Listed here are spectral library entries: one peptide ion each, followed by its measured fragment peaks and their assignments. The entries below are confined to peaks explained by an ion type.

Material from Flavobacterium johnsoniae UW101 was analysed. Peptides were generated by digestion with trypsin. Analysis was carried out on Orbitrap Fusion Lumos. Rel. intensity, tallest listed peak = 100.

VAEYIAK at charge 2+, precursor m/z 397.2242
    86.0956 (I=42) <Imm-L/I>
    102.0542 (I=9) <Imm-E>
    129.1012 (I=63) <y1-H2O>
    130.0852 (I=32) <y1-NH3>
    136.0747 (I=56) <Imm-Y>
    143.1169 (I=100) <a2>
    147.1118 (I=44) <y1>
    171.1118 (I=39) <b2>
    173.0913 (I=7) <AE-CO internal>
    200.1380 (I=13) <y2-H2O>
    201.0859 (I=36) <AE internal>
    201.1221 (I=7) <y2-NH3>
    218.1488 (I=75) <y2>
    249.1586 (I=22) <YI-CO internal>
    265.1170 (I=25) <EY-CO internal>
    275.1006 (I=7) <EY-H2O internal>
    277.1537 (I=10) <YI internal>
    293.1118 (I=35) <EY internal>
    300.1526 (I=5) <b3>
    331.2323 (I=30) <y3>
    364.1485 (I=78) <AEY internal>
    388.1853 (I=10) <EYI-H2O internal>
    406.1953 (I=14) <EYI internal>
    477.2332 (I=17) <AEYI internal>
    494.2954 (I=31) <y4>
    605.3269 (I=5) <y5-H2O>
    623.3370 (I=28) <y5>
    694.3734 (I=60) <y6>
Estimated probability: 99%

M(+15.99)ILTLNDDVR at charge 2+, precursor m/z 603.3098
    175.1179 (I=90) <y1>
    197.1272 (I=36) <b2-CH4SO>
    233.1308 (I=100) <a2>
    261.1253 (I=25) <b2>
    274.1860 (I=58) <y2>
    374.2077 (I=34) <b3>
    618.2813 (I=21) <y5>
    832.4117 (I=93) <y7>
    945.4951 (I=69) <y8>
Estimated probability: 99%

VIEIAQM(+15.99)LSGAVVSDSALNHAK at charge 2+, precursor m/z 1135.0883
    185.1638 (I=65) <a2>
    200.1019 (I=18) <AQ internal>
    213.1586 (I=76) <b2>
    215.1378 (I=14) <IE-CO internal>
    243.1327 (I=22) <IE internal>
    252.1082 (I=9) <NH internal>
    276.0999 (I=15) <QM(+15.99) internal>
    313.1864 (I=19) <IAQ internal>
    323.1465 (I=14) <NHA internal>
    342.2006 (I=100) <b3>
    347.1377 (I=19) <AQM(+15.99) internal>
    355.2073 (I=31) <y3>
    427.2511 (I=11) <IEIA internal>
    427.2906 (I=13) <a4>
    455.2846 (I=27) <b4>
    460.2190 (I=14) <IAQM(+15.99) internal>
    469.2495 (I=40) <y4>
    582.3334 (I=24) <y5>
    654.3790 (I=9) <b6>
    740.4021 (I=53) <y7>
    801.4105 (I=18) <b7>
    855.4306 (I=19) <y8>
    942.4578 (I=59) <y9>
    1041.5251 (I=62) <y10>
    1140.5939 (I=38) <y11>
    1211.6234 (I=21) <y12>
    1251.6251 (I=15) <y13-NH3>
    1268.6487 (I=47) <y13>
    1338.6549 (I=21) <y14-NH3>
    1355.6805 (I=88) <y14>
    1468.7667 (I=42) <y15>
    1551.7980 (I=29) <y16-CH4SO>
    1750.8986 (I=12) <y18-CH4SO>
Estimated probability: 99%

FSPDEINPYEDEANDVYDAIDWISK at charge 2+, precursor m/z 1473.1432
    159.0909 (I=13) <Imm-W>
    234.1434 (I=38) <y2>
    300.1551 (I=6) <DAI internal>
    342.1278 (I=100) <PDE internal>
    347.2269 (I=30) <y3>
    375.1633 (I=12) <NPY internal>
    390.1646 (I=12) <PYE internal>
    429.1591 (I=27) <SPDE internal>
    455.2113 (I=43) <PDEI internal>
    486.2325 (I=8) <AIDW internal>
    505.1912 (I=18) <PYED internal>
    533.3051 (I=42) <y4>
    558.2169 (I=12) <b5-H2O>
    569.2528 (I=45) <PDEIN internal>
    576.2270 (I=18) <b5>
    634.2327 (I=13) <PYEDE internal>
    648.3327 (I=35) <y5>
    661.3136 (I=10) <a6>
    671.3014 (I=15) <b6-H2O>
    689.3079 (I=11) <b6>
    761.4144 (I=16) <y6>
    786.3269 (I=9) <b7-NH3>
    803.3522 (I=11) <b7>
    832.4519 (I=21) <y7>
    947.4785 (I=18) <y8>
    1110.5378 (I=31) <y9>
    1209.5986 (I=12) <y10>
Estimated probability: 99%

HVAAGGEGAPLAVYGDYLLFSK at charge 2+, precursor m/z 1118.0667
    209.1385 (I=100) <a2>
    216.1331 (I=7) <y2-H2O>
    234.1437 (I=31) <y2>
    237.1335 (I=69) <b2>
    277.1534 (I=8) <YL internal>
    282.1800 (I=19) <APL internal>
    290.1599 (I=42) <b3-H2O>
    308.1705 (I=22) <b3>
    336.1175 (I=26) <YGD internal>
    379.2068 (I=14) <b4>
    381.2115 (I=34) <y3>
    381.2478 (I=12) <PLAV internal>
    390.2368 (I=5) <YLL internal>
    435.1854 (I=5) <VYGD internal>
    436.2281 (I=7) <b5>
    449.2014 (I=10) <GDYL internal>
    480.7466 (I=11) <b11++>
    493.2491 (I=8) <b6>
    494.2951 (I=23) <y4>
    516.2651 (I=19) <b12++>
    544.3105 (I=6) <PLAVY internal>
    565.7986 (I=7) <b13++>
    607.3787 (I=11) <y5>
    622.2910 (I=13) <b7>
    679.3116 (I=19) <b8>
    722.3542 (I=24) <a9>
    732.3397 (I=8) <b9-H2O>
    750.3487 (I=73) <b9>
    770.4398 (I=19) <y6>
    885.4655 (I=6) <y7>
    932.4857 (I=5) <a11>
    942.4863 (I=19) <y8>
    960.4834 (I=19) <b11>
    992.5024 (I=8) <b20-H2O++>
    1031.5198 (I=42) <b12>
    1105.5535 (I=21) <y9>
    1130.5875 (I=42) <b13>
    1204.6144 (I=6) <y10>
    1275.6523 (I=8) <y11>
    1293.6473 (I=9) <b14>
    1465.6960 (I=16) <b16>
    1485.7854 (I=18) <y13>
    1613.8376 (I=5) <y15>
    1628.7546 (I=6) <b17>
    1741.8319 (I=4) <b18>
    1998.9937 (I=5) <y20>
Estimated probability: 99%